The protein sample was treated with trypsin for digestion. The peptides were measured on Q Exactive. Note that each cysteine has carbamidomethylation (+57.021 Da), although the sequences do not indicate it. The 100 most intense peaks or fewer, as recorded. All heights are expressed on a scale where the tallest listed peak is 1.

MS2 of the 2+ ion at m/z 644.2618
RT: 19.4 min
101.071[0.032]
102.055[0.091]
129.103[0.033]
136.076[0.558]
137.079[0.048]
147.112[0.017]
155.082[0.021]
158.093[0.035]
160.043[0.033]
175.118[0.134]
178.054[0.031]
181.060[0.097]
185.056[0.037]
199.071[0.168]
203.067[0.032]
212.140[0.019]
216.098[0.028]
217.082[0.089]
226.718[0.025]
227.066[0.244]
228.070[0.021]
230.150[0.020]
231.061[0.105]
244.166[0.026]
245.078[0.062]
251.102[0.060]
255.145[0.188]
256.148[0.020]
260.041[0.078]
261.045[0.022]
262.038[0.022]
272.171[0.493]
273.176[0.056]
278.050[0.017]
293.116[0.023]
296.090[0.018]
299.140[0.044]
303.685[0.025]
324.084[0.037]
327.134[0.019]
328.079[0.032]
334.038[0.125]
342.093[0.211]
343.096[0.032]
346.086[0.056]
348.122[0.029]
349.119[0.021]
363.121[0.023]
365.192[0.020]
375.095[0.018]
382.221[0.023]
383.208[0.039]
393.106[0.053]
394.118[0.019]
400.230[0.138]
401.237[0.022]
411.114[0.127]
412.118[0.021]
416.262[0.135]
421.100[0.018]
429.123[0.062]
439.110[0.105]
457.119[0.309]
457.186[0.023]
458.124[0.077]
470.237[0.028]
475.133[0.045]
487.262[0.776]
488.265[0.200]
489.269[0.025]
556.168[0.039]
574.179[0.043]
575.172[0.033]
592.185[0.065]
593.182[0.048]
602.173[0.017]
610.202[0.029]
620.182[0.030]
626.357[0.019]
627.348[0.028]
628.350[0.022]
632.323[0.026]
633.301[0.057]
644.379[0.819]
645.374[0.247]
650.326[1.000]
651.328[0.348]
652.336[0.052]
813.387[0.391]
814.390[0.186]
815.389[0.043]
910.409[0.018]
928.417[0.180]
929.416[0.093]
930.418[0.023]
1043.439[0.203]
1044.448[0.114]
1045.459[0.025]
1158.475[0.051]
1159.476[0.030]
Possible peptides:
1. EDDDYYSQPR, 0.99
Mods: none; Formula: C54H74N14O23; Calculated mass: 1286.5051 Da; Precursor mass error: +3.0 ppm; Bond coverage: 9 of 9; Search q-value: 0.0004; Order not fixed by the main ion series: none
Explained peaks: y5 650.33 | y4 487.26 | immonium Y 136.08 | y2 272.17 | y6 813.39 | y5 isotope 651.33 | b4-H2O 457.12 | b2-H2O 227.07 | b3-H2O 342.09 | y8 1043.44 | y4 isotope 488.27 | y2-NH3 255.15 | y6 isotope 814.39 | y7 928.42 | y3 400.23 | y1 175.12 | y8 isotope 1044.45 | DD internal 231.06 | y7 isotope 929.42 | a1 102.06 | a2 217.08 | b4-H2O isotope 458.12 | b2 245.08 | YS internal 251.10 | y5-NH3 633.30 | DDD internal 346.09 | y2 isotope 273.18 | y5 2nd isotope 652.34 | y9 1158.48 | immonium Y isotope 137.08 | b4 475.13 | YY-CO internal 299.14 | y6 2nd isotope 815.39 | y3-NH3 383.21 | y1-NH3 158.09 | immonium Q 101.07 | b3-H2O isotope 343.10 | DD-CO internal 203.07 | b5-H2O 620.18 | y9 isotope 1159.48 | y4-NH3 470.24 | SQ internal 216.10 | y5-H2O 632.32 | y8 2nd isotope 1045.46 | y4 2nd isotope 489.27 | y3-H2O 382.22 | y7 2nd isotope 930.42 | y3 isotope 401.24 | b2-H2O isotope 228.07 | y2-NH3 isotope 256.15 | YY internal 327.13 | y7-H2O 910.41